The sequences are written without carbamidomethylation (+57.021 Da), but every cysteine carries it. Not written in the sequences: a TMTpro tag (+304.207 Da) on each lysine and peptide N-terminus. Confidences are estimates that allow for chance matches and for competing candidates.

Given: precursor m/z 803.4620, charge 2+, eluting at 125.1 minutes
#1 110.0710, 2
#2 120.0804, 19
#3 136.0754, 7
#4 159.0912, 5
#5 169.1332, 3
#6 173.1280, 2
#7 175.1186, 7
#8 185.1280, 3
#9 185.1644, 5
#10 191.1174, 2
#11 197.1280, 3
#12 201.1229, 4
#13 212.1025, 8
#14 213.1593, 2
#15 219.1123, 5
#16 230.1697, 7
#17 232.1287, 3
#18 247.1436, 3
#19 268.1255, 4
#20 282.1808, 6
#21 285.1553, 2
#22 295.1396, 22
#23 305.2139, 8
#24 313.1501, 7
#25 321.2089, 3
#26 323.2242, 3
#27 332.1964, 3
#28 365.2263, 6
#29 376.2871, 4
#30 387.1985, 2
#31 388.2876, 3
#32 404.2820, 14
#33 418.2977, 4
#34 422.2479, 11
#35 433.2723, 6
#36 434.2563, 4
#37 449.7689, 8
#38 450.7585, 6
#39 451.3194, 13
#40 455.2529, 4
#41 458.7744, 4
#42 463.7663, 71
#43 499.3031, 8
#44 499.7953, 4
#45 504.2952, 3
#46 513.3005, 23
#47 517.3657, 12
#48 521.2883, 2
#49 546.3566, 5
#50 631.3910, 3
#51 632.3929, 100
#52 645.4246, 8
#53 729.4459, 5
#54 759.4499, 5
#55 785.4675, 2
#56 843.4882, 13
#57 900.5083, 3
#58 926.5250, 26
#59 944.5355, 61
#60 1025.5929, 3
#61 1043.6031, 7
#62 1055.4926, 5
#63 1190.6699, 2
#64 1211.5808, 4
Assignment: VLDPNTVFALVN
How sure: 99%
Theoretical neutral mass: 1604.9098 Da; Backbone bonds with an ion: 9 of 11; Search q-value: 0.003; Source protein: Alpha-1-antiproteinase (SERPINA1, P34955); Organism: Bos taurus; Termini: one end was not made by the enzyme
Ions assigned:
#1 110.0710, 2 (?)
#2 120.0804, 19 (imm(F))
#3 136.0754, 7 (?)
#4 159.0912, 5 (?)
#5 169.1332, 3 (?)
#6 173.1280, 2 (internal-TV-CO)
#7 175.1186, 7 (?)
#8 185.1280, 3 (internal-AL)
#9 185.1644, 5 (internal-LV-CO)
#10 191.1174, 2 (internal-FA-CO)
#11 197.1280, 3 (?)
#12 201.1229, 4 (internal-TV)
#13 212.1025, 8 (internal-PN)
#14 213.1593, 2 (internal-LV)
#15 219.1123, 5 (internal-FA)
#16 230.1697, 7 (?)
#17 232.1287, 3 (y2)
#18 247.1436, 3 (internal-VF)
#19 268.1255, 4 (?)
#20 282.1808, 6 (?)
#21 285.1553, 2 (?)
#22 295.1396, 22 (internal-PNT-H2O)
#23 305.2139, 8 (tag ion)
#24 313.1501, 7 (internal-PNT)
#25 321.2089, 3 (?)
#26 323.2242, 3 (?)
#27 332.1964, 3 (internal-FAL)
#28 365.2263, 6 (?)
#29 376.2871, 4 (a1)
#30 387.1985, 2 (?)
#31 388.2876, 3 (?)
#32 404.2820, 14 (b1)
#33 418.2977, 4 (?)
#34 422.2479, 11 (?)
#35 433.2723, 6 (?)
#36 434.2563, 4 (?)
#37 449.7689, 8 (?)
#38 450.7585, 6 (?)
#39 451.3194, 13 (?)
#40 455.2529, 4 (?)
#41 458.7744, 4 (?)
#42 463.7663, 71 (?)
#43 499.3031, 8 (?)
#44 499.7953, 4 (?)
#45 504.2952, 3 (?)
#46 513.3005, 23 (?)
#47 517.3657, 12 (b2)
#48 521.2883, 2 (?)
#49 546.3566, 5 (?)
#50 631.3910, 3 (?)
#51 632.3929, 100 (b3)
#52 645.4246, 8 (?)
#53 729.4459, 5 (b4)
#54 759.4499, 5 (?)
#55 785.4675, 2 (?)
#56 843.4882, 13 (b5)
#57 900.5083, 3 (?)
#58 926.5250, 26 (b6-H2O)
#59 944.5355, 61 (b6)
#60 1025.5929, 3 (b7-H2O)
#61 1043.6031, 7 (b7)
#62 1055.4926, 5 (?)
#63 1190.6699, 2 (b8)
#64 1211.5808, 4 (?)

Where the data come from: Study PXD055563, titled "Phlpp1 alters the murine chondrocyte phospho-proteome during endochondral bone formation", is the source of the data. Sample origin: Mus musculus. Experimental condition: material: chondrocytes; extract: total protein (unenriched); fraction: 03. Protease used: trypsin. Instrument: Orbitrap Fusion Lumos.